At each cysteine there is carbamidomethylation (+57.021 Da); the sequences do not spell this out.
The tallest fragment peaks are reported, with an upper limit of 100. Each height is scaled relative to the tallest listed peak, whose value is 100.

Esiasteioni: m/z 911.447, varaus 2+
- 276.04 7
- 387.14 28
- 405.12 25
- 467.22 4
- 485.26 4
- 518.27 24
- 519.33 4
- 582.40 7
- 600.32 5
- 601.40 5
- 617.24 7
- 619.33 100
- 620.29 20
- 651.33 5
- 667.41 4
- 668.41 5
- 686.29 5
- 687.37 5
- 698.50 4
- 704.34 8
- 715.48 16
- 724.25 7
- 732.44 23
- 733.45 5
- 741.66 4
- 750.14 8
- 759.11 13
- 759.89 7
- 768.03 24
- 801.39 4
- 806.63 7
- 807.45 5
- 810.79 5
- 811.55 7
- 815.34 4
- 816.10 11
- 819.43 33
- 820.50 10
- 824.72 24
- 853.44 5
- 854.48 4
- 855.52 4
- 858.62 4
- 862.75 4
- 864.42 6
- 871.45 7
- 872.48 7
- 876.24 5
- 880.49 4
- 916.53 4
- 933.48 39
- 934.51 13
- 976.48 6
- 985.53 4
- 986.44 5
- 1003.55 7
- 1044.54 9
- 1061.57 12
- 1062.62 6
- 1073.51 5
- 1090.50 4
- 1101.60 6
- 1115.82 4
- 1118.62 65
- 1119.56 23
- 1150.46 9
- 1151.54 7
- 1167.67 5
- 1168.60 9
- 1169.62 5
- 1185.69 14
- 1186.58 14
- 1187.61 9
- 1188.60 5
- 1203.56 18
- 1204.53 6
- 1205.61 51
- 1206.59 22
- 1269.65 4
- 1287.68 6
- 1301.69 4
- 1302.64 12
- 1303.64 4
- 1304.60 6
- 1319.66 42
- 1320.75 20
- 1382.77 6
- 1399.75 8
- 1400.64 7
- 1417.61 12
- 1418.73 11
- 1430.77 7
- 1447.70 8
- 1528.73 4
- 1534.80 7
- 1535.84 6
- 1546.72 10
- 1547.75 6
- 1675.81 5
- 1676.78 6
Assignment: SSLSQNSGQNSITLEEK (prob. 99%)
PTMs: none | Molecular formula: C73H124N22O32 | Intensity explained: 81% | Cleavages seen: 15 of 16 | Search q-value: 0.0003 | Organism: Mesomycoplasma hyopneumoniae | Measured neutral mass: 1820.879 Da
Peak labels:
y2	276.04
y3-18	387.14
y3	405.12
y8^2	467.22
b5-18	485.26
y4	518.27
y4+i	519.33
b6-17	600.32
y5-18	601.40
b6	617.24
y5	619.33
y5+i	620.29
b7-18	686.29
b7-17	687.37
b7	704.34
y6-17 or y13-18^2	715.48
y6	732.44
y14-18^2	759.11
y14^2	768.03
y7-18	801.39
y7	819.43
y7+i	820.50
y15^2	824.72
b9-18	871.45
y8-17	916.53
y8	933.48
y8+i	934.51
b10-18	985.53
b10-17	986.44
b10	1003.55
y9-17	1044.54
y9	1061.57
y9+i	1062.62
b11-17	1073.51
b11	1090.50
y10-17	1101.60
y10	1118.62
y10+i	1119.56
b12-18	1185.69
b12-17	1186.58
b12	1203.56
b12+i	1204.53
y11	1205.61
y11+i	1206.59
b13-17	1287.68
y12-18	1301.69
y12-17	1302.64
y12-17+i	1303.64
b13	1304.60
y12	1319.66
y12+i	1320.75
b14-18	1399.75
b14	1417.61
b14+i	1418.73
y13-17	1430.77
y13	1447.70
b15-18	1528.73
y14	1534.80
y14+i	1535.84
b15	1546.72
b15+i	1547.75
b16	1675.81
b16+i	1676.78

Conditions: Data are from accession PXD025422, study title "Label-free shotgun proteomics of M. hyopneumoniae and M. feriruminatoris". Species listed for the study: Mesomycoplasma hyopneumoniae 232 and Mycoplasma feriruminatoris. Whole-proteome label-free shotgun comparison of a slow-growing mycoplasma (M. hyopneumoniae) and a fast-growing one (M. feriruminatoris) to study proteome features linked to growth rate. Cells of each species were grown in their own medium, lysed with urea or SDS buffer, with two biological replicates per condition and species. Conditions of this sample: strain: 232; material: cells; medium: Hayflick medium without glucose with 0.5% sodium pyruvate; time: 48 h growth. Protein cleavage by trypsin. Instrument: LTQ Orbitrap Velos (fragmentation by CID). Low-resolution MS/MS; allow 0.5 m/z on fragment masses.